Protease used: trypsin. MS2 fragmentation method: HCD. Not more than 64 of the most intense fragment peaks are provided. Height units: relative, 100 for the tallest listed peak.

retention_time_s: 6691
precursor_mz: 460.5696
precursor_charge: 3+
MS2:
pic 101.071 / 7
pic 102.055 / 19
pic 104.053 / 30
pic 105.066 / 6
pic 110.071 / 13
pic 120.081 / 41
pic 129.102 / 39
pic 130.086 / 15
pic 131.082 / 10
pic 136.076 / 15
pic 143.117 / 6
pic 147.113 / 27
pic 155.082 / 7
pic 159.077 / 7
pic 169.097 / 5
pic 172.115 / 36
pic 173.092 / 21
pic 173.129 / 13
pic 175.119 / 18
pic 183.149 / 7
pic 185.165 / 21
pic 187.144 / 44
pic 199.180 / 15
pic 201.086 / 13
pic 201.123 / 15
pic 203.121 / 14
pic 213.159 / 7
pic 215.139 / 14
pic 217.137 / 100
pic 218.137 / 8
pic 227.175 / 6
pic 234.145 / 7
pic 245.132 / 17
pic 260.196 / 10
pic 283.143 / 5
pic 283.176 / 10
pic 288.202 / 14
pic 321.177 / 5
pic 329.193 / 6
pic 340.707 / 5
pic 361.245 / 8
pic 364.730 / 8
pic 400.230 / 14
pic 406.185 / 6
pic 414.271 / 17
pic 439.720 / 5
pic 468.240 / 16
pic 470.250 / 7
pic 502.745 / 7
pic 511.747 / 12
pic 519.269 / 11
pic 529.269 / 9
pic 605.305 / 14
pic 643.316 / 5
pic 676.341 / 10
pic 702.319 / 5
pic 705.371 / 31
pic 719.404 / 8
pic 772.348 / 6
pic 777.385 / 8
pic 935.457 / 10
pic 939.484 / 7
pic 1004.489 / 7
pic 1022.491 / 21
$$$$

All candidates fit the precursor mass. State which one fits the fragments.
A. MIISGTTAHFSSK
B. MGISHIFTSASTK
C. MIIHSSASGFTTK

Answer: A (MIISGTTAHFSSK). In terms of matched b and y ions, the counts are 12 for A, 1 for B and 4 for C.

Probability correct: 0.99
What each peak is: [(147.113, "y1"), (234.145, "y2"), (321.177, "y3"), (468.240, "y4"), (605.305, "y5"), (676.341, "y6"), (777.385, "y7"), (439.720, "y8++"), (935.457, "y9"), (1022.491, "y10"), (511.747, "y10++"), (245.132, "b2"), (129.102, "y1-H2O"), (130.086, "y1-NH3"), (502.745, "y10-H2O++"), (217.137, "a2"), (104.053, "imm M"), (110.071, "imm H"), (120.081, "imm F")]